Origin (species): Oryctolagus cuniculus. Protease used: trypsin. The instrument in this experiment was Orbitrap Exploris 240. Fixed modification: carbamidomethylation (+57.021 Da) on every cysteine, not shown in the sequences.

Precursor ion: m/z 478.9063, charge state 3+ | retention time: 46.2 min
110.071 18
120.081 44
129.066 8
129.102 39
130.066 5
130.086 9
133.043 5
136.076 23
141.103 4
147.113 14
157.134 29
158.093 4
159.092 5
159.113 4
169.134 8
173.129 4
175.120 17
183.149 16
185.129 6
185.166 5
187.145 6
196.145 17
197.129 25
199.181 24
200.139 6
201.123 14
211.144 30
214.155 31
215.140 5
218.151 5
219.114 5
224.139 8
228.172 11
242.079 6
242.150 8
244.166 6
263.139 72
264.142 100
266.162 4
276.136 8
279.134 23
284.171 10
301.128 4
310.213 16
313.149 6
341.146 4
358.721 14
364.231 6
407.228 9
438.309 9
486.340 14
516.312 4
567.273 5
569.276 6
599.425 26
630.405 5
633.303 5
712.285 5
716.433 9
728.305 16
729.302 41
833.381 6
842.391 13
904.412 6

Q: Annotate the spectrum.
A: H immonium = 110.07; F immonium = 120.08; y1-H2O = 129.10; y1-NH3 = 130.09; y1 = 147.11; a2 = 157.13; b2 = 185.13; a3 = 214.16; b3-H2O = 224.14; b3 = 242.15; y2-H2O = 266.16; internal-GAF = 276.14; y2 = 284.17; y5 = 633.30; y7 = 833.38; y8 = 904.41

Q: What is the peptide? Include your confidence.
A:
1. AIGAFAAAESFDHK (prob. 0.99)

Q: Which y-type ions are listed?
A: y1, y2, y5, y7 and y8.